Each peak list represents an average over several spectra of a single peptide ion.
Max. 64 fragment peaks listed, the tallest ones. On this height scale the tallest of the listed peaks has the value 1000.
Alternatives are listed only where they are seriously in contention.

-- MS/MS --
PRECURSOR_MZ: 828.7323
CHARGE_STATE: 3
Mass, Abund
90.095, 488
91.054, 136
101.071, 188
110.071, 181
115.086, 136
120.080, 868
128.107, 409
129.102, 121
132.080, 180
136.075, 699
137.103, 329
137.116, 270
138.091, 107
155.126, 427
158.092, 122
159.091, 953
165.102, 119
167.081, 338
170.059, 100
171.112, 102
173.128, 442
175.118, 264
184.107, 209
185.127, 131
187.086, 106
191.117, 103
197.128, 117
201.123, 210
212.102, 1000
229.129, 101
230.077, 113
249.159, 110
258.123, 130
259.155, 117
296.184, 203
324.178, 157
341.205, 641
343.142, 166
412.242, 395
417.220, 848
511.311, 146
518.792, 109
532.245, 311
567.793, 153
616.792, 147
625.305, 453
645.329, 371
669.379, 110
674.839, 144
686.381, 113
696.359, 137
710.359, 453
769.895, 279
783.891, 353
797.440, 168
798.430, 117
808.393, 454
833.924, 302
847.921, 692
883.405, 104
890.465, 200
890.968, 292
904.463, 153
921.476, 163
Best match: M[+15.9949]RDDVAFQIINDELYLDGNAR
How sure: 90%
Competing matches: n/a
Mods: oxidation on M1
Chemical formula: C106H166N30O37S
Monoisotopic mass: 2483.1751 Da
Explained intensity: 25%
Identified fragments: 120.080 is immonium F; 417.220 is y4; 136.075 is immonium Y; 808.393 is y7; 645.329 is y6; 532.245 is y5; 175.118 is y1; 101.071 is immonium Q; 921.476 is y8; 158.092 is y1-NH3; 229.129 is y2-NH3

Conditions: Sample organism: Escherichia coli. Dissociation method: HCD.